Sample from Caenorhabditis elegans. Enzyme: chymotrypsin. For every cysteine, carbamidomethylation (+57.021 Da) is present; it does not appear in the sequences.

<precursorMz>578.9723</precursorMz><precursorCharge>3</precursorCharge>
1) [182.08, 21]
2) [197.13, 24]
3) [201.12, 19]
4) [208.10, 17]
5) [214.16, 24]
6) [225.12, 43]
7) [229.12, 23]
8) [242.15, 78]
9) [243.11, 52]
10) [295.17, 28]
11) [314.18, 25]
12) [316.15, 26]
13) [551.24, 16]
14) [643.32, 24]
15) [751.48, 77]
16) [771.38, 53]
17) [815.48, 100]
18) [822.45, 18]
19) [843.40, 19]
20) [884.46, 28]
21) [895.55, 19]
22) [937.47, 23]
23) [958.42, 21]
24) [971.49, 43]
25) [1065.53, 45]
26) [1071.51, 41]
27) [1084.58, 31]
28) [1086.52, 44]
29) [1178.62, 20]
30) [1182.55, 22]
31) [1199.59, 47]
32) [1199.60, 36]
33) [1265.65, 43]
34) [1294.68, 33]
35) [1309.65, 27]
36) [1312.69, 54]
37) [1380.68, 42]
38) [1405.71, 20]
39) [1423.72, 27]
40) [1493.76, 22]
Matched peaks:
- y1 +Y, 182.08
- y2 +L, 295.17
- y6, 822.45
- y7 +D, 937.47
- y8 +Q, 1065.53
- y9 +L, 1178.62
- y10 +S, 1265.65
- y11 +D, 1380.68
- y12 +L, 1493.76
- b2 +IQ, 242.15
- b2-NH3, 225.12
- b12-NH3, 1423.72
- a2, 214.16
- int LDS, 316.15
Proposed sequence: IQLDSLQDRNEKLY, 0.99
Mods: none
Mass error: +0.1 ppm
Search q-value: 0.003
Source protein: Malic enzyme (men-1, Q9U296)
Species: Caenorhabditis elegans
Residues the ladder does not order: I1-Q2, R9-K12